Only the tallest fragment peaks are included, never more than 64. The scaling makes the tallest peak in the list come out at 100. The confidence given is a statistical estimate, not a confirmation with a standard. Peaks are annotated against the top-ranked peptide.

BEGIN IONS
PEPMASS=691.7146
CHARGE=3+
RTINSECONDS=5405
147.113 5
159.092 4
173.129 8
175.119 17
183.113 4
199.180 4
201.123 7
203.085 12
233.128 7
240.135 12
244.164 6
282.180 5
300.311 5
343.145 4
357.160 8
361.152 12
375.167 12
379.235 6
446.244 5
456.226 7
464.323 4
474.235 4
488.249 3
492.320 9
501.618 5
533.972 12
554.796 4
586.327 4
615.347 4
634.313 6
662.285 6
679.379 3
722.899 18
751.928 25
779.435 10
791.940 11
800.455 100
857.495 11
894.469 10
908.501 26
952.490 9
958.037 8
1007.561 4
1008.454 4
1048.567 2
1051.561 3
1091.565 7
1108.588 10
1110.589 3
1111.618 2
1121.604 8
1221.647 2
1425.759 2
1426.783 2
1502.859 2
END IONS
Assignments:
- 173.129: int. TV-CO
- 175.119: y1
- 183.113: int. TV-H2O
- 201.123: int. TV
- 203.085: int. VC
- 240.135: b3-H2O
- 282.180: int. PAL
- 343.145: b4-H2O
- 361.152: b4
- 379.235: int. LPPA
- 446.244: a5
- 456.226: b5-H2O
- 474.235: b5
- 492.320: int. PPALL
- 554.796: y8^2
- 751.928: y12^2
- 791.940: y13-NH3^2
- 800.455: y13^2
- 908.501: y15^2
- 958.037: y16^2
- 1091.565: y8-NH3
- 1108.588: y8
- 1502.859: y12
Sequence: GTVCLPPALLPYLEQFRR
Conf.: 0.90
Other candidates: none
Formula: C96H153N25O24S
Theoretical neutral mass: 2072.1241 Da
Protein: Twinkle mtDNA helicase (Twnk, Q8CIW5)
Location: 287-304
Observed mass: 2072.122 Da
Order not fixed by the main ion series: G1-T2, P7-L10, P11-R17

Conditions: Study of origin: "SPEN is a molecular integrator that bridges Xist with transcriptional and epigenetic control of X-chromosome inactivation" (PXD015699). The sample is from Mus musculus. The sample: material: nuclear extract; extract: GFP-trap immunoprecipitate. The protease used was trypsin. How were the spectra acquired? On Q Exactive HF-X, using HCD.